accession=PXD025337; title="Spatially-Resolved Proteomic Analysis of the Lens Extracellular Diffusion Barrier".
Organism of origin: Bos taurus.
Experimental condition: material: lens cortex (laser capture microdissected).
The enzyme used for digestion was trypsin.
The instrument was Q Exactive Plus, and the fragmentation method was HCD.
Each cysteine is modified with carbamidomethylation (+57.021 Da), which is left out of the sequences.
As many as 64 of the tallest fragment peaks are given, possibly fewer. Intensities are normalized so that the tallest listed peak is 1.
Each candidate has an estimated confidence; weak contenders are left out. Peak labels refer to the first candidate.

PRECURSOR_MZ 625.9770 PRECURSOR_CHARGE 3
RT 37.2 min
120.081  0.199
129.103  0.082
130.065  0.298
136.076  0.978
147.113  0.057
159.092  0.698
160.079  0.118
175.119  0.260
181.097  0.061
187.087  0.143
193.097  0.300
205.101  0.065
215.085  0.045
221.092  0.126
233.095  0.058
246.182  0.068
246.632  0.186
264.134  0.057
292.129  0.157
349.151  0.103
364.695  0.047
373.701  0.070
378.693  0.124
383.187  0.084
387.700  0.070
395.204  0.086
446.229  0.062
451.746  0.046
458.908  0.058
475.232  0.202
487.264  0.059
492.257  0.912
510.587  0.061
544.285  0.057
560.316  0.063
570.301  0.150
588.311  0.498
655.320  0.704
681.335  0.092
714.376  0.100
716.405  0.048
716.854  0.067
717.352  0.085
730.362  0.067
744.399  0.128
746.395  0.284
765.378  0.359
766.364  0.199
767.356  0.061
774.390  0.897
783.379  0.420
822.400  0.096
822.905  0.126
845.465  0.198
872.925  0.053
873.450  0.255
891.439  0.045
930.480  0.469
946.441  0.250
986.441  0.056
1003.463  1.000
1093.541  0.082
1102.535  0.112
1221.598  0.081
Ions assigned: 175.12 (y1 +R); 395.20 (y3 +GY); 492.26 (y4 +P); 246.63 (y4^2); 655.32 (y5 +Y); 783.38 (y6 +Q); 946.44 (y7 +Y); 1003.46 (y8 +G); 1102.54 (y9 +V); 767.36 (y13^2); 487.26 (b5); 588.31 (b6 +T); 774.39 (b7 +W); 387.70 (b7^2); 873.45 (b8 +V); 930.48 (b9 +G); 1093.54 (b10 +Y); 1221.60 (b11 +Q); 475.23 (y4-17); 986.44 (y8-17); 120.08 (b2-17^2); 570.30 (b6-18); 378.69 (b7-18^2); 560.32 (a6); 746.40 (a7); 845.47 (a8); 193.10 (int. GY-28); 221.09 (int. GY); 264.13 (int. YQ-28); 292.13 (int. YQ); 349.15 (int. GYQ); 136.08 (imm Y); 159.09 (imm W)
Peptide candidates: {"RVSSGTWVGYQYPGYR": "very strong"}
Elemental formula: C86H122N24O24
Calculated mass: 1874.9064 Da
Share of listed intensity explained: 77%
Bonds covered: 11 of 15
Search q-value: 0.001
From protein: Beta-crystallin B1 (CRYBB1, P07318)
Observed mass: 1874.909 Da
Residues whose order the peaks leave open: R1-S3, S4-G5, G14-Y15